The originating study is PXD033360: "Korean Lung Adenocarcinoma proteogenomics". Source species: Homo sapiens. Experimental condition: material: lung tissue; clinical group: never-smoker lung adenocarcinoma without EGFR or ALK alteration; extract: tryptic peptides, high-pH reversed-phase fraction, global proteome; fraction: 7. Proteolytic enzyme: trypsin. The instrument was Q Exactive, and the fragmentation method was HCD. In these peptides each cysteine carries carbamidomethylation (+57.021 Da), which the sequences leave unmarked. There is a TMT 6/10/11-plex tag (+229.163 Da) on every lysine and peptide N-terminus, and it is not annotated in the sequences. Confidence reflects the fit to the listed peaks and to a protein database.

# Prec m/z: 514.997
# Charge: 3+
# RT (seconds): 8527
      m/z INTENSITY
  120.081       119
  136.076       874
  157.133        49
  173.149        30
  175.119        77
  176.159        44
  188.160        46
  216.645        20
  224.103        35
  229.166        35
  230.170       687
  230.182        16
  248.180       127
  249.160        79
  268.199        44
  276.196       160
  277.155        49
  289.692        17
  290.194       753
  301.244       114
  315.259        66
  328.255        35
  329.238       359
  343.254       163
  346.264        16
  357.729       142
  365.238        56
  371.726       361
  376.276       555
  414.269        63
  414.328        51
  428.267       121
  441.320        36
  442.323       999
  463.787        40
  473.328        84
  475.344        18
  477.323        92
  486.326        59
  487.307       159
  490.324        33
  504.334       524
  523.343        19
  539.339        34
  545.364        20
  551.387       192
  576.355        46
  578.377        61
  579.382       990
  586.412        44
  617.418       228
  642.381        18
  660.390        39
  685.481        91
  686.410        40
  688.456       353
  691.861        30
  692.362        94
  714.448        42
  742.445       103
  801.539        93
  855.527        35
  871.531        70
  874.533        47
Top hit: VLHYLAIQK
ID confidence: very high
Mods: only the fixed ones; Intensity explained: 77%; Protein match: Rab3 GTPase-activating protein catalytic subunit (RAB3GAP1, Q15042); Species: Homo sapiens; Observed mass: 1541.969 Da; Order not shown by the fragments: none
Peaks accounted for:
136.08: immonium Y
230.17: cleaved tag
249.16: YL-CO internal
277.16: YL internal
290.19: b3²⁺
301.24: a1
329.24: b1
371.73: b4²⁺
376.28: y1
414.33: a2
428.27: b5²⁺
442.32: b2
463.79: b6²⁺
486.33: y2-H2O
487.31: y2-NH3
504.33: y2
551.39: a3
579.38: b3
617.42: y3
688.46: y4
714.45: a4
742.45: b4
801.54: y5
855.53: b5